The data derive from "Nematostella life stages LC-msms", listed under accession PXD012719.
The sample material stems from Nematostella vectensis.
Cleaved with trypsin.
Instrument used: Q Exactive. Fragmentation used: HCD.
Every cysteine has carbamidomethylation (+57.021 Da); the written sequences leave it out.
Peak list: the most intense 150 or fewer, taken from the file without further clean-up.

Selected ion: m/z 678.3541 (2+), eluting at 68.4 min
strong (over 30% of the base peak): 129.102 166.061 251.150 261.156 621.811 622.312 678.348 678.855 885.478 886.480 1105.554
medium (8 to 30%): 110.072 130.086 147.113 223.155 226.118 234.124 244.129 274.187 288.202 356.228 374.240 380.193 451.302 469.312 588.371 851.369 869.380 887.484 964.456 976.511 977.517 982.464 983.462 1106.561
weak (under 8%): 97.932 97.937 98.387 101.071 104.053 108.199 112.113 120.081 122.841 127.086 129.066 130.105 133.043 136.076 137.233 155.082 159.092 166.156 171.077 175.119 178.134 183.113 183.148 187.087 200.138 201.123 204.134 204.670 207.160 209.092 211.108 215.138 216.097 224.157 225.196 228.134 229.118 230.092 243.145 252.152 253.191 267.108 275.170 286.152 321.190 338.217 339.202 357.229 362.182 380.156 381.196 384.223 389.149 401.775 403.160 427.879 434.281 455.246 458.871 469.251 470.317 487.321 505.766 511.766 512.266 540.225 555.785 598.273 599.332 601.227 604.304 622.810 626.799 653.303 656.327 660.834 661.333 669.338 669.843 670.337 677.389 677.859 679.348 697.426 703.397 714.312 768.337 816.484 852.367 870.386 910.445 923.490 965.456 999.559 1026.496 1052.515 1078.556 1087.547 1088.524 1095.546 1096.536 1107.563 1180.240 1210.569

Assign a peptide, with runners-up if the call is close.
1. LHECLDTILNK	99%

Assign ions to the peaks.
147.113 is y1 | 261.156 is y2 | 374.240 is y3 | 487.321 is y4 | 588.371 is y5 | 703.397 is y6 | 816.484 is y7 | 976.511 is y8 | 1105.554 is y9 | 621.811 is y10++ | 251.150 is b2 | 380.193 is b3 | 540.225 is b4 | 653.303 is b5 | 768.337 is b6 | 869.380 is b7 | 982.464 is b8 | 1095.546 is b9 | 129.102 is y1-H2O | 130.086 is y1-NH3 | 243.145 is y2-H2O | 244.129 is y2-NH3 | 356.228 is y3-H2O | 469.312 is y4-H2O | 1087.547 is y9-H2O | 1088.524 is y9-NH3 | 362.182 is b3-H2O | 851.369 is b7-H2O | 964.456 is b8-H2O | 223.155 is a2 | 669.843 is precursor-NH3++ | 678.348 is precursor++ | 200.138 is internal LN-CO | 201.123 is internal LD-CO | 215.138 is internal TI | 228.134 is internal LN | 229.118 is internal LD | 267.108 is internal HE | 389.149 is internal CLD | 110.072 is imm(H) | 133.043 is imm(C(cam)) | 130.105 is y1-H2O iso1 | 224.157 is a2 iso1 | 252.152 is b2 iso1 | 357.229 is y3-H2O iso1 | 381.196 is b3 iso1 | 470.317 is y4-H2O iso1 | 622.312 is y10++ iso1 | 622.810 is y10++ iso2 | 678.855 is precursor++ iso1 | 852.367 is b7-H2O iso1 | 870.386 is b7 iso1 | 965.456 is b8-H2O iso1 | 977.517 is y8 iso1 | 983.462 is b8 iso1 | 1106.561 is y9 iso1 | 1107.563 is y9 iso2

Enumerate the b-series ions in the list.
b2, b3, b4, b5, b6, b7, b8 and b9.

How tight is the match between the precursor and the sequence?
The calculated m/z is 678.3530, so the error is +1.6 ppm.

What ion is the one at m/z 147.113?
Ion: y1. m/z: 147.113. Corresponds to the last residue (K), charge 1+.

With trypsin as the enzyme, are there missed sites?
There are none.